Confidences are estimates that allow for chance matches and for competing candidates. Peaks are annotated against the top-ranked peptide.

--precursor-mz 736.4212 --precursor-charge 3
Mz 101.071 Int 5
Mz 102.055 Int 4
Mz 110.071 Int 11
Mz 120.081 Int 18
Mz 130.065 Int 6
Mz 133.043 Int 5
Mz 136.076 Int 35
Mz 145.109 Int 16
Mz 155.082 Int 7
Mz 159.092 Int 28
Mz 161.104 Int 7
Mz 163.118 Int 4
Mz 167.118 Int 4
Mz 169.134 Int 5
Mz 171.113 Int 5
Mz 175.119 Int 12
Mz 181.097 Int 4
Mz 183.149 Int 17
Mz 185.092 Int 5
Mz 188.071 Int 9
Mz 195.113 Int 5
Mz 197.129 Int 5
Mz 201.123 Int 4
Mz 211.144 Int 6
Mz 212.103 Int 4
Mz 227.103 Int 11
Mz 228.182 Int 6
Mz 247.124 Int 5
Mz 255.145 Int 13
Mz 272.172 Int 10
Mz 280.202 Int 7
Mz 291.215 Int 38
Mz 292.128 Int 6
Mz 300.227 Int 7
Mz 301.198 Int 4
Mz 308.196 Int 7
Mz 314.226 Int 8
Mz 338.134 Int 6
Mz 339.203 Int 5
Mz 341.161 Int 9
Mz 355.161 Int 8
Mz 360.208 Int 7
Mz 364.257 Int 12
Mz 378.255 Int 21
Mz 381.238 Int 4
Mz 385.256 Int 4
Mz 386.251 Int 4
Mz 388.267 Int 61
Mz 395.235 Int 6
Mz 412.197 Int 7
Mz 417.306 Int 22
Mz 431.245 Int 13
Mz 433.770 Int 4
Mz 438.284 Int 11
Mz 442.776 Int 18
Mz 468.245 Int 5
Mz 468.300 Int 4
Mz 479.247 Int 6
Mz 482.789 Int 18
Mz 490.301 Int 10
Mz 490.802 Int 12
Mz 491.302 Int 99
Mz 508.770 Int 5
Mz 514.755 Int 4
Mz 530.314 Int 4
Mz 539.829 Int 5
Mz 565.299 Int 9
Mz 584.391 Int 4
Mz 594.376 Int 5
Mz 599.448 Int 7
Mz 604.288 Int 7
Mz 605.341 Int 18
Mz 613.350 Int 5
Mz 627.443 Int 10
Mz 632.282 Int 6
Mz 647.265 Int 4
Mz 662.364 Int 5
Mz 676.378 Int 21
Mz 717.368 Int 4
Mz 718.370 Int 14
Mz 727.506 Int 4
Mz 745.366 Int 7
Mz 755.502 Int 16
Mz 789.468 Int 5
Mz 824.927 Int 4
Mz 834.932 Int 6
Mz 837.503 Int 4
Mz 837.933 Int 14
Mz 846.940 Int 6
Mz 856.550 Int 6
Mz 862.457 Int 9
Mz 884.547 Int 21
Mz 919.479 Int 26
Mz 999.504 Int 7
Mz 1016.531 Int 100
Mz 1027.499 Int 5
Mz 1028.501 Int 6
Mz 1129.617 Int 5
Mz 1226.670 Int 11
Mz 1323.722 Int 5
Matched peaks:
- y1, 175.119
- y2, 272.172
- y3, 385.256
- y5, 605.341
- y6, 676.378
- y7, 862.457
- y8, 919.479
- y9, 1016.531
- y9^2+, 508.770
- y10, 1129.617
- y11, 1226.670
- y12, 1323.722
- y12^2+, 662.364
- b1, 417.306
- b3, 627.443
- b3^2+, 314.226
- b4, 755.502
- b4^2+, 378.255
- b5, 884.547
- b5^2+, 442.776
- b6^2+, 491.302
- b7^2+, 539.829
- y2-NH3, 255.145
- y9-NH3, 999.504
- y13-NH3^2+, 718.370
- b5-H2O^2+, 433.770
- b6-NH3^2+, 482.789
- a3, 599.448
- a4, 727.506
- a5, 856.550
- PG internal, 155.082
- PP-CO internal, 167.118
- PL-CO internal, 183.149
- PP internal, 195.113
- PL internal, 211.144
- EP internal, 227.103
- AGY internal, 292.128
- PPI internal, 308.196
- PLQ internal, 339.203
- PGW internal, 341.161
- QEP internal, 355.161
- PGWA internal, 412.197
- PLQE internal, 468.245
- PLQEP internal, 565.299
- PGWAGY internal, 632.282
- immonium Q, 101.071
- immonium E, 102.055
- immonium Y, 136.076
- immonium W, 159.092
- cleaved tag, 145.109
Sequence: [iTRAQ4plex]-K[iTRAQ4plex]PLQEPPIPGWAGYLPR (prob. 99%)
Mods: an iTRAQ 4-plex tag on the N-terminus and an iTRAQ 4-plex tag on K1
Precursor error: -4.0 ppm
Backbone bonds with an ion: 14 of 16
Protein's organism: Mus musculus
Observed mass: 2206.242 Da
Residues the ladder does not order: P2-L3, G13-Y14

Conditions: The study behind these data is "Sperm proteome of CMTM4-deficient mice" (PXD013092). This one is from Mus musculus. Sample details: material: sperm; itraq mix: Cmtm4 knockout and wild type. Protein cleavage by trypsin. Instrument of acquisition: Q Exactive.